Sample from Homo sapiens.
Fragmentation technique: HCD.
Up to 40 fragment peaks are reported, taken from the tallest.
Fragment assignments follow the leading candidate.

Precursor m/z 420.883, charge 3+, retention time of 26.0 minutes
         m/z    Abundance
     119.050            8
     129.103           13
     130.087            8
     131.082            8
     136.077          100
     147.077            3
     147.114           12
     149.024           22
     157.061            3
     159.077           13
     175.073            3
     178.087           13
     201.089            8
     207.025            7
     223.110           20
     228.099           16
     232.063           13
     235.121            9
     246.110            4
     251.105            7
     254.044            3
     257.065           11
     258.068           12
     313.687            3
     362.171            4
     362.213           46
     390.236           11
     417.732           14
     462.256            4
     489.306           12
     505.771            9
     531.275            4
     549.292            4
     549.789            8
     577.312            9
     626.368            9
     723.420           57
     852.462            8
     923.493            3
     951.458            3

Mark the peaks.
imm. Y = 136.077; y7 = 723.420; y7(2+) = 362.213; a2 = 223.110; int SSA-H2O = 228.099; y8-H2O(2+) = 417.732; int SA = 159.077; y1-H2O = 129.103; y5 = 489.306; y1 = 147.114; y4 = 390.236; int PH = 235.121; y10(2+) = 505.771; int PHVSGV = 577.312; y6 = 626.368; y8 = 852.462; y1-NH3 = 130.087; int SA-CO = 131.082; int AE = 201.089; b2 = 251.105; y9(2+) = 462.256; int SSA = 246.110; y11(2+) = 549.292; y6(2+) = 313.687; int SS-CO = 147.077; int SS = 175.073; int SS-H2O = 157.061; y9 = 923.493

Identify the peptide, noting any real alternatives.
YSSAEPHVSGVK
Confidence: very strong, 99%
Lower-ranked matches: none

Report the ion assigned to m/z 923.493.
It is y9 at m/z 923.493: the last 9 residues (AEPHVSGVK), charge 1+.